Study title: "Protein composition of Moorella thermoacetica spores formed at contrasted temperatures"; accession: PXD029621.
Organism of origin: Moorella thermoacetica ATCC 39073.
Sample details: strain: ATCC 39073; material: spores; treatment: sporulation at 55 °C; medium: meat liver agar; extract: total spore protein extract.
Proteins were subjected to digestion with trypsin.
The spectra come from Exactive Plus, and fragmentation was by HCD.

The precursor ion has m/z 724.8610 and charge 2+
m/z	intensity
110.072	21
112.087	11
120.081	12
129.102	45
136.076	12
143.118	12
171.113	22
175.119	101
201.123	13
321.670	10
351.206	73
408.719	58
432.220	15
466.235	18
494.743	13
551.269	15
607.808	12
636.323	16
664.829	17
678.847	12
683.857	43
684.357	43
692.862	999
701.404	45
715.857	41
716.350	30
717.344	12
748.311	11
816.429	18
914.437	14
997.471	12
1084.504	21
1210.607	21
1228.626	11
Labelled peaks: y1 +R at 175.119; y3 +QE at 432.220; y5 +LR at 701.404; y6 +D at 816.429; y6^2+ at 408.719; y7^2+ +D at 466.235; b2 +IG at 171.113; b7 at 748.311; y7-NH3 at 914.437; b11-CH4SO at 1210.607; a2 at 143.118; parent-CH4SO^2+ at 692.862; parent-H2O^2+ at 715.857; parent-NH3^2+ at 716.350; immonium R-NH3 at 112.087
Candidate sequences:
- IGLSM[+15.9949]DDLRQER (99%)
Mods: oxidation on M5
Formula: C58H101N19O22S
Theoretical neutral mass: 1447.7089 Da
Error: -1.0 ppm
Intensity explained: 77%
Bond coverage: 6 of 11
Protein match: D-xylose-binding periplasmic protein (Moth_2022, Q2RGX1)
Location: 51-62
Protein's organism: Moorella thermoacetica